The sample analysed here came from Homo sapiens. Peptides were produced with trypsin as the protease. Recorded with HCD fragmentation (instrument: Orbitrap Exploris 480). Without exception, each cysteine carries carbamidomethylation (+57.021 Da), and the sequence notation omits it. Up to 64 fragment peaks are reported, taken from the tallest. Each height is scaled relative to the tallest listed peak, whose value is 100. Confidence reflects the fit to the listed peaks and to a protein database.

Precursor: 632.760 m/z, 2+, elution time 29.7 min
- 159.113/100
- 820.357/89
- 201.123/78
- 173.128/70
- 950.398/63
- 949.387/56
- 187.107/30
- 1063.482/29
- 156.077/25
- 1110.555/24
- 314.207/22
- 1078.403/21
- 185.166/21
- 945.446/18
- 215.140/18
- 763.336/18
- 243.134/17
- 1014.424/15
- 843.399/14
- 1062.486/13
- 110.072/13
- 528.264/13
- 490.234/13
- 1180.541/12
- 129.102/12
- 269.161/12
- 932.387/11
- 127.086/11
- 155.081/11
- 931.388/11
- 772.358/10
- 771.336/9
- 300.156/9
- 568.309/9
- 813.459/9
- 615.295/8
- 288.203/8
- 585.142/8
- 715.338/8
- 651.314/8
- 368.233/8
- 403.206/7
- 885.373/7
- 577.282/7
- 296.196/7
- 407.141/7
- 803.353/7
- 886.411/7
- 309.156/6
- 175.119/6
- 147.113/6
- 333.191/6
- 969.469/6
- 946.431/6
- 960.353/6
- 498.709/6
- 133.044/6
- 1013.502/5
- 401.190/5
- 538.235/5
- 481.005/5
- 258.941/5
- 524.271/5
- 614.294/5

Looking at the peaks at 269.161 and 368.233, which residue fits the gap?
The peaks are 99.072 apart, matching valine (V) with residue mass 99.068.

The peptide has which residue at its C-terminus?
It is histidine (H).

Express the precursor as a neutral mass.
Neutral mass = 2 × (m/z − 1.00728) = 1263.505 Da.

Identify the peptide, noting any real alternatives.
SVENCM(+15.99)CVLH, probability 0.99

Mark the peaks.
a2 at 159.11 | y7 13C at 950.40 | y7 at 949.39 | b2 at 187.11 | y1 at 156.08 | y8 at 1078.40 | imm H at 110.07 | y4 at 528.26 | y2 at 269.16 | y3 at 368.23 | y7-64 at 885.37 | int. M(+15.99)CV at 407.14 | imm C(cam) at 133.04

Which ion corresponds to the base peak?
m/z 159.113 is assigned as a2, that is, the first 2 residues (SV), charge 1+, minus CO.